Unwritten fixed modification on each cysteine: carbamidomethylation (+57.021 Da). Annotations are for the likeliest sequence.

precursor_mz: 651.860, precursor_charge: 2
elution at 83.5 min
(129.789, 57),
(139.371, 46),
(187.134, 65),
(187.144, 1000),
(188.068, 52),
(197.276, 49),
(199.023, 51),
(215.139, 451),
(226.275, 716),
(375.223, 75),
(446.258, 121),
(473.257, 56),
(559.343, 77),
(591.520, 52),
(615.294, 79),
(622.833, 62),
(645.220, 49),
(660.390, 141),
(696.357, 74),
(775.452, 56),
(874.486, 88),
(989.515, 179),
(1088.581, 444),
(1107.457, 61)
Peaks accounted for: 187.144 -> a2; 215.139 -> b2; 1088.581 -> y10; 989.515 -> y9; 660.390 -> y6; 446.258 -> y4; 874.486 -> y8; 559.343 -> y5; 375.223 -> y3
Top hit: TIVDDVTIAVEK (high, 99%)
Theoretical neutral mass: 1301.7078 Da
Explained intensity: 63%
Protein: Phototropin (PHOT, Q8LPD9)
Measured neutral mass: 1301.705 Da
Stretches of unproven order: T1-I2, D5-V6, V10-K12

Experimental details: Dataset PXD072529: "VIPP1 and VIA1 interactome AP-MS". Species in the dataset: Synechocystis sp. PCC 6803 and Chlamydomonas reinhardtii. The study identifies interaction partners of the chloroplast protein VIA1 and the thylakoid remodelling factor VIPP1, using FLAG and anti-VIPP1 co-immunoprecipitation with mass spectrometry in Chlamydomonas reinhardtii under standard and high light, in wild type and via1 backgrounds, with bead-only or untagged controls. A FLAG IP of a tagged VIA1 ortholog in Synechocystis sp. PCC 6803 tests conservation. Sample details: extract: co-immunoprecipitation eluate, in-gel trypsin digest. Proteolysis: trypsin. Precursor fragmentation: HCD.